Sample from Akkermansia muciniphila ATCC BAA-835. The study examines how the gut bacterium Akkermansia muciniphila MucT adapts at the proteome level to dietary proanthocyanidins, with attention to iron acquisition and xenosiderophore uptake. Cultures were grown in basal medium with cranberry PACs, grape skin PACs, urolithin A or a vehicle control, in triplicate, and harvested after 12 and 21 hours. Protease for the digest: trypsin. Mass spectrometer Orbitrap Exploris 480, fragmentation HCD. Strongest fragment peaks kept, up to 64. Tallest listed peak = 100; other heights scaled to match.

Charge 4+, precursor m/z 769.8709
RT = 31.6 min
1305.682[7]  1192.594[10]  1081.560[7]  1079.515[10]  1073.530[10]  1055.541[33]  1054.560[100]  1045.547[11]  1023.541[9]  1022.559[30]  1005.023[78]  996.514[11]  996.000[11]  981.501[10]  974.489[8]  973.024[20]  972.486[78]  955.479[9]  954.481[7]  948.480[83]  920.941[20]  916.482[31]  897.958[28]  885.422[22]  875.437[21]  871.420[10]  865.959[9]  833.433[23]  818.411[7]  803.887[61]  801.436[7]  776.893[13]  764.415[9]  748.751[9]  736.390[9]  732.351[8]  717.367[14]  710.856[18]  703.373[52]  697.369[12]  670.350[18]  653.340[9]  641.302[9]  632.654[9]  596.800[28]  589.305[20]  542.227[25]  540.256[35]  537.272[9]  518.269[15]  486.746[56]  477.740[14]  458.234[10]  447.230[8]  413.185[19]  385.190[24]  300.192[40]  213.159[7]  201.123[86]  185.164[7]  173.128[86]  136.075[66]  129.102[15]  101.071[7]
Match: AFVHLHDMQLIDADYAYTPGTQAASNAR
Confidence: near certain
Lower-ranked matches: nothing close
Modified residues: none | Monoisotopic mass: 3075.4509 Da | Error: +1.2 ppm | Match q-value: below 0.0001 | From protein: Sulfatase (Amuc_0953, B2UQQ0) | Protein's organism: Akkermansia muciniphila | Neutral mass: 3075.454 Da
Annotated peaks: imm. Q (101.071), imm. Y (136.075), y4 (447.230), y10-H2O^2 (477.740), y10^2 (486.746), y5 (518.269), y11^2 (537.272), b9^2 (540.256), y6 (589.305), b10^2 (596.800), b11^2 (653.340), b12^2 (710.856), y7 (717.367), b14^2 (803.887), y8 (818.411), y9 (875.437), b15^2 (885.422), b16^2 (920.941), y10-H2O (954.481), y10 (972.486), y11 (1073.530), b9 (1079.515), b10 (1192.594), b11 (1305.682)